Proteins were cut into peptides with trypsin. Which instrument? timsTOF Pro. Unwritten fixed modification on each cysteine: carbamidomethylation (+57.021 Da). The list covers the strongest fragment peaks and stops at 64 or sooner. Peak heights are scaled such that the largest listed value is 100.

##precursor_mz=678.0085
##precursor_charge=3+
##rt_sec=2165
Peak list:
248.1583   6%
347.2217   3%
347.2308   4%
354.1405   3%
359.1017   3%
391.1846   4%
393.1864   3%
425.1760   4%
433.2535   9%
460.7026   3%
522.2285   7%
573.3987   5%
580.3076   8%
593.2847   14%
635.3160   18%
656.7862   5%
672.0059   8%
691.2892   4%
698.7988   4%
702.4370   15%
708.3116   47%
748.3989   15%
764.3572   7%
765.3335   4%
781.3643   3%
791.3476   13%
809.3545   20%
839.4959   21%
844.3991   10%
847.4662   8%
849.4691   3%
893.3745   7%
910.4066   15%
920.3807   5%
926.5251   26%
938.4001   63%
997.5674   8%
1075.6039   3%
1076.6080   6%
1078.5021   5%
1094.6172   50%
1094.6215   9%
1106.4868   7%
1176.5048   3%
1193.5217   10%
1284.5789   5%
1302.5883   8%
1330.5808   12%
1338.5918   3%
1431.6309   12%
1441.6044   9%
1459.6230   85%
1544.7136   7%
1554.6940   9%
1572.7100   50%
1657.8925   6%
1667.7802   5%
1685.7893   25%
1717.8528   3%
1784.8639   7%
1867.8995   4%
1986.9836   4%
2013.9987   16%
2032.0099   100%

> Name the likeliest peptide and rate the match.
RYICDTEPASHEILVTK [0.99]

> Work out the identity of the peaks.
248.1583 [y2], 347.2308 [y3], 573.3987 [y5], 702.4370 [y6], 839.4959 [y7], 926.5251 [y8], 997.5674 [y9], 1094.6215 [y10], 433.2535 [b3], 593.2847 [b4], 708.3116 [b5], 809.3545 [b6], 938.4001 [b7], 1106.4868 [b9], 1193.5217 [b10], 1330.5808 [b11], 1459.6230 [b12], 1572.7100 [b13], 1685.7893 [b14], 1784.8639 [b15], 1076.6080 [y10-H2O], 691.2892 [b5-NH3], 791.3476 [b6-H2O], 920.3807 [b7-H2O], 460.7026 [b7-H2O++], 1176.5048 [b10-NH3], 656.7862 [b11-H2O++], 1441.6044 [b12-H2O], 1554.6940 [b13-H2O], 1667.7802 [b14-H2O], 1867.8995 [b16-H2O], 781.3643 [a6], 910.4066 [a7], 1078.5021 [a9], 1302.5883 [a11], 1431.6309 [a12], 1544.7136 [a13], 672.0059 [prec-H2O+++], 2032.0099 [prec], 354.1405 [SHE internal], 393.1864 [PASH internal], 425.1760 [ASHE internal], 522.2285 [PASHE internal], 635.3160 [PASHEI internal]

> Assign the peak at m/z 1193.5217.
For m/z 1193.5217, the assignment is b10: the first 10 residues (RYICDTEPAS), charge 1+.

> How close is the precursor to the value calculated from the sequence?
Theoretical m/z = 678.0105, thus error = -2.9 ppm.